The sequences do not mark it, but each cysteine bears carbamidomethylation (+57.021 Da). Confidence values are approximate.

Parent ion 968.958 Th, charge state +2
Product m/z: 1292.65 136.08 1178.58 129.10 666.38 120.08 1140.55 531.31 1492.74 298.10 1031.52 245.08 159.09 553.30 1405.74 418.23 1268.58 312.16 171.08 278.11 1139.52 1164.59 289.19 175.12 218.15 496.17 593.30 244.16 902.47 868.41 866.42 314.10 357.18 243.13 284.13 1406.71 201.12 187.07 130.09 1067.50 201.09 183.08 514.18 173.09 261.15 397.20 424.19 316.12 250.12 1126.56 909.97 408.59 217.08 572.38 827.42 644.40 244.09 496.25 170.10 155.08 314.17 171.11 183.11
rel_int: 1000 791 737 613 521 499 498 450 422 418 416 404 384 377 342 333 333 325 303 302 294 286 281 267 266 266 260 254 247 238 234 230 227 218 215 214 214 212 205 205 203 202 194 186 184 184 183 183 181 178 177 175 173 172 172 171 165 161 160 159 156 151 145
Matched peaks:
- y2, 218.15
- y3, 289.19
- y4, 418.23
- y5, 531.31
- y6, 644.40
- y8, 902.47
- y9, 1031.52
- y10, 1178.58
- y11, 1292.65
- y12, 1405.74
- y13, 1492.74
- b2, 201.09
- b3, 316.12
- y1-H2O, 129.10
- y1-NH3, 130.09
- y2-NH3, 201.12
- b2-H2O, 183.08
- b3-H2O, 298.10
- b5-H2O, 514.18
- a2, 173.09
- internal LEA, 314.17
- imm F, 120.08
Hits: {"EADESLNFEEQ[Deamidated]ILEAAK": "95%"}
Modified residues: deamidation on Q11
Intensity explained: 42%
Backbone bonds with an ion: 13 of 16
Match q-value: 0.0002
Protein: Talin-1 (TLN1, Q9Y490)
Location: 2334-2350
Organism: Homo sapiens
Order not fixed by the main ion series: E1-A2, E10-Q11, A16-K17

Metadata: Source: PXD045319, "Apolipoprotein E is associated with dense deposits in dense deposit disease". Taxonomy: Homo sapiens. Conditions of this sample: material: laser-microdissected glomeruli (FFPE kidney biopsy). Protein digestion was performed with trypsin.